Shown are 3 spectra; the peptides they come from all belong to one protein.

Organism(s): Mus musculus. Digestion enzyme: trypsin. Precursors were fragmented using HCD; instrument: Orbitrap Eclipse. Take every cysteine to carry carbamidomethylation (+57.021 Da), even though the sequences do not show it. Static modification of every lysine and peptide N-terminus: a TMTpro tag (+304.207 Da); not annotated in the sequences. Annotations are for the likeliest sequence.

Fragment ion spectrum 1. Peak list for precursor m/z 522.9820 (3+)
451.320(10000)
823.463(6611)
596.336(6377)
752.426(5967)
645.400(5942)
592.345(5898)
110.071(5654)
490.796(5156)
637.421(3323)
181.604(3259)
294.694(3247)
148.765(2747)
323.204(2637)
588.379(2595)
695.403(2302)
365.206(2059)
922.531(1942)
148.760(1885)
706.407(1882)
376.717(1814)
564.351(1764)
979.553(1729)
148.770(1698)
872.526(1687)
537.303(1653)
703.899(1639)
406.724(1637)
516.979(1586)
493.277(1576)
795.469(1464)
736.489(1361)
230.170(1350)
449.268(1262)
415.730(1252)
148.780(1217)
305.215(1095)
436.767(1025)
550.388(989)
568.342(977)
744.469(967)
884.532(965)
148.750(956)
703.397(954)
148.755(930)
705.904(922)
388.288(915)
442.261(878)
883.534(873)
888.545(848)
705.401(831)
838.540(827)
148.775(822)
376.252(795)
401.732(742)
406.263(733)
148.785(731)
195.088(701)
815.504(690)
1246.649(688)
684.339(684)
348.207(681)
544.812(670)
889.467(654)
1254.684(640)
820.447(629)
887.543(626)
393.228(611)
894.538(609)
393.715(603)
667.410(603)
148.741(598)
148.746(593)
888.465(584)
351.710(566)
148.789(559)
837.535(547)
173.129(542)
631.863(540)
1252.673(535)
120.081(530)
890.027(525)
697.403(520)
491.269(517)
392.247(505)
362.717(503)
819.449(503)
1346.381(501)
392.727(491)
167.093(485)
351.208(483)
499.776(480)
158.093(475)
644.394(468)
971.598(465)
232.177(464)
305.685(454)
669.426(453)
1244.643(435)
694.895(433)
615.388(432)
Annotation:
  110.07 Imm-H
  120.08 Imm-F
  167.09 int. GH-CO
  195.09 int. GH
  294.69 y2 2+
  305.22 tag ion
  323.20 y3 2+
  392.25 b1
  436.77 y6 2+
  449.27 b2
  451.32 y1
  516.98 prec-H2O 3+
  568.34 a3
  588.38 y2
  596.34 b3
  645.40 y3
  667.41 a4
  695.40 b4
  744.47 y4
  752.43 b5
  795.47 a6
  815.50 y5
  823.46 b6
  872.53 y6
  894.54 a7
  922.53 b7
  971.60 y7
  979.55 b8
Candidate sequences:
#1 SGFVGAVGHK (0.99)

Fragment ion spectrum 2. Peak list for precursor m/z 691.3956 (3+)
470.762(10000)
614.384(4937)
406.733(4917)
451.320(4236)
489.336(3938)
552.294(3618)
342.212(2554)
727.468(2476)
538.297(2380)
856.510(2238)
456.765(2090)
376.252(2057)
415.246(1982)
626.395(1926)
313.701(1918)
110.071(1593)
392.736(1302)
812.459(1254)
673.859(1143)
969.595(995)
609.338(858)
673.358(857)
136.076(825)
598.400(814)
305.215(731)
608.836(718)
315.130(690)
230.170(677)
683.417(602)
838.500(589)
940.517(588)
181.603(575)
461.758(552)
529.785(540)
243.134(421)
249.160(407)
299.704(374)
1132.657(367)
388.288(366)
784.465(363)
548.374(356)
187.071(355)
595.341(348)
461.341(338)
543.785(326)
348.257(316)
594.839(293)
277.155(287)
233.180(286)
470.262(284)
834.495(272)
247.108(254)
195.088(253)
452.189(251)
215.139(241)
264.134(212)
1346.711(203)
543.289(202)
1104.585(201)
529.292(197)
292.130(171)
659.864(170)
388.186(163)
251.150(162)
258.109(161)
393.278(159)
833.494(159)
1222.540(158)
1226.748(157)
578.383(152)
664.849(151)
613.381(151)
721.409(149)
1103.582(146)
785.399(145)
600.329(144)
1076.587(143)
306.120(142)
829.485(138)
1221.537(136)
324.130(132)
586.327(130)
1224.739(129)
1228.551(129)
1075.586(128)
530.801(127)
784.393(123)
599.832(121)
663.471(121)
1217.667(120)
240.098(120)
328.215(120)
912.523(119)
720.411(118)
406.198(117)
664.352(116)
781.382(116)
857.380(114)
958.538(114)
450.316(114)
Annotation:
  110.07 Imm-H
  136.08 Imm-Y
  187.07 int. GE
  195.09 int. HG
  215.14 int. LE-CO
  240.10 int. EQ-H2O
  243.13 int. LE
  249.16 int. YL-CO
  251.15 int. LH
  258.11 int. EQ
  264.13 int. QY-CO
  277.16 int. YL
  292.13 int. QY
  305.22 tag ion
  306.12 int. HGE-H2O
  313.70 b3 2+
  315.13 int. GEQ
  324.13 int. HGE
  342.21 b4 2+
  348.26 a1
  376.25 b1
  388.19 int. YLE-H2O
  406.20 int. YLE
  406.73 b5 2+
  451.32 y1
  452.19 int. HGEQ
  461.34 a2
  461.76 b6-H2O 2+
  470.76 b6 2+
  489.34 b2
  543.29 b7-H2O 2+
  543.79 b7-NH3 2+
  552.29 b7 2+
  598.40 a3
  599.83 b8-H2O 2+
  600.33 b8-H2O 2+ M+1
  608.84 b8 2+
  609.34 b8 2+ M+1
  614.38 y2
  626.40 b3
  664.35 b9-H2O 2+
  664.85 b9-NH3 2+
  673.36 b9 2+
  673.86 b9 2+ M+1
  683.42 b4
  727.47 y3
  784.47 a5
  812.46 b5
  838.50 y4-H2O
  856.51 y4
  912.52 a6
  940.52 b6
  969.60 y5
  1075.59 a7
  1076.59 a7 M+1
  1103.58 b7
  1104.59 b7 M+1
  1132.66 y6
Candidate sequences:
#1 ALHGEQYLELYK (0.99)

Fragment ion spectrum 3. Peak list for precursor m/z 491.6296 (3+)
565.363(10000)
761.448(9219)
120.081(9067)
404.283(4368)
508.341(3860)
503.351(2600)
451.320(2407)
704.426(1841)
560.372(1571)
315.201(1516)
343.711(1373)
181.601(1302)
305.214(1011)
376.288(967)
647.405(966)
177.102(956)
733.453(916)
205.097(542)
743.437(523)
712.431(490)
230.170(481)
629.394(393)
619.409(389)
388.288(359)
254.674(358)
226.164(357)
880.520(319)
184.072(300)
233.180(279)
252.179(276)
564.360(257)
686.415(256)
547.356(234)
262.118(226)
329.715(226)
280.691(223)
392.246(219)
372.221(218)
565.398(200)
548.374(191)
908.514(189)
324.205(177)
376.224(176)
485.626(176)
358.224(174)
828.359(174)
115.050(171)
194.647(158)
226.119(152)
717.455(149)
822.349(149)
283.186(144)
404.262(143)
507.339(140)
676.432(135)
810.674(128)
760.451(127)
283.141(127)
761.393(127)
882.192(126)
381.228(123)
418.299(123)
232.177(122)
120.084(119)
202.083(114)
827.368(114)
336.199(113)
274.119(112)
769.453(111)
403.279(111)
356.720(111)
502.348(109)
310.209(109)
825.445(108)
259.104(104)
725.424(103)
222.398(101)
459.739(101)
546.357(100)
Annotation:
  115.05 int. GG
  120.08 Imm-F
  177.10 int. GF-CO
  184.07 int. GSG-H2O
  202.08 int. GSG
  205.10 int. GF
  226.16 y1 2+
  254.67 y2 2+
  259.10 int. GSGG
  262.12 int. GGF
  283.19 y3 2+
  305.21 tag ion
  356.72 y4 2+
  376.29 a1
  404.28 b1
  451.32 y1
  485.63 prec-H2O 3+
  503.35 b2
  508.34 y2
  547.36 y3-H2O
  560.37 b3
  565.36 y3
  619.41 a4
  629.39 b4-H2O
  647.41 b4
  676.43 a5
  686.42 b5-H2O
  704.43 b5
  712.43 y4
  733.45 a6
  743.44 b6-H2O
  761.45 b6
  769.45 y5
  880.52 a7
  908.51 b7
Candidate sequences:
#1 VVGSGGFGGK (0.99)

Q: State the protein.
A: Peroxisomal multifunctional enzyme type 2 (Hsd17b4, P51660).

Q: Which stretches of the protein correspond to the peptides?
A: SGFVGAVGHK (321-330), ALHGEQYLELYK (403-414), VVGSGGFGGK (462-471).

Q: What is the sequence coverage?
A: A total of 32 of 735 residues (4%).